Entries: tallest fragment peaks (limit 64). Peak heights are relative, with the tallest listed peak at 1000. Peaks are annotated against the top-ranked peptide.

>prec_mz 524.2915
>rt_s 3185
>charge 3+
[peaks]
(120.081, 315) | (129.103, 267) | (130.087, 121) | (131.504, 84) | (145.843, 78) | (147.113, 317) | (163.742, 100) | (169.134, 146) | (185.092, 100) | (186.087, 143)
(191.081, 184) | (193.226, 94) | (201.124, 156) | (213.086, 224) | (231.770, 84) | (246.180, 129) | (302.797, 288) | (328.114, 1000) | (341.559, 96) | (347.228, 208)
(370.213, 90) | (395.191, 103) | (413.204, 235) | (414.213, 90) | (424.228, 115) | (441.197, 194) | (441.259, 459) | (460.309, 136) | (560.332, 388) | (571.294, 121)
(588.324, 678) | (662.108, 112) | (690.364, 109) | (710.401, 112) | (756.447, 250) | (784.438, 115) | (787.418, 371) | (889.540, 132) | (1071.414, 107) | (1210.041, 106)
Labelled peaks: {"147.113": "y1", "246.180": "y2", "347.228": "y3", "460.309": "y4", "690.364": "y6", "787.418": "y7", "186.087": "b2", "441.259": "b4", "588.324": "b5", "784.438": "b7", "129.103": "y1-H2O", "130.087": "y1-NH3", "424.228": "b4-NH3", "571.294": "b5-NH3", "560.332": "a5", "756.447": "a7", "185.092": "int(PD-CO)", "201.124": "int(TV)", "213.086": "int(PD)", "328.114": "int(PDD)", "441.197": "int(PDDI)", "120.081": "imm. F"}
Suggested sequence: ANVRFPVPDDITVK - 0.99
PTMs: none
Elemental formula: C71H115N19O21
Theoretical neutral mass: 1569.8515 Da
Matched intensity: 73%
Backbone bonds with an ion: 9 of 13
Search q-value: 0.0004

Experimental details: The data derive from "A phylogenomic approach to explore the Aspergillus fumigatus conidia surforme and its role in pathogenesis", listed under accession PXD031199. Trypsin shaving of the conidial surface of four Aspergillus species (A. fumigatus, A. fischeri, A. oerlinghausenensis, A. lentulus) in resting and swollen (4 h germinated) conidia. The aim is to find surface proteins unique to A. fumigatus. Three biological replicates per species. Sample conditions: material: conidial surface peptides (trypsin shaving); medium: potato dextrose agar. Cleaved with trypsin. Instrument used: Q Exactive HF.